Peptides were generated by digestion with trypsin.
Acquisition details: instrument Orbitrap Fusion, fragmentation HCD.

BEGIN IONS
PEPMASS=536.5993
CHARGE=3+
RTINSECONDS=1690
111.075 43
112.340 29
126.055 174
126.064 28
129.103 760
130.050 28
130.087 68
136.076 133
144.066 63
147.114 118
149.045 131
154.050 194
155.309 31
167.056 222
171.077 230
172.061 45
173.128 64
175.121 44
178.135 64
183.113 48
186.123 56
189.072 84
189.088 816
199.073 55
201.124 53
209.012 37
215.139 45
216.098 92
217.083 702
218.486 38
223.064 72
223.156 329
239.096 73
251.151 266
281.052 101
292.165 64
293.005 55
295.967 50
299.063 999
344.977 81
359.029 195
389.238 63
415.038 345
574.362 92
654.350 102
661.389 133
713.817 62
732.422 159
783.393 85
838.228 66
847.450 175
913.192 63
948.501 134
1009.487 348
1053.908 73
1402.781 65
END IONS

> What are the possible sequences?
SEISENTDASGKIEK
ID confidence: secure

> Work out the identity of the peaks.
147.114: y1
389.238: y3
574.362: y5
661.389: y6
732.422: y7
847.450: y8
948.501: y9
217.083: b2
129.103: y1-H2O
130.087: y1-NH3
199.073: b2-H2O
189.088: a2
216.098: int. ASG

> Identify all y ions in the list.
y1, y3, y5, y6, y7, y8 and y9.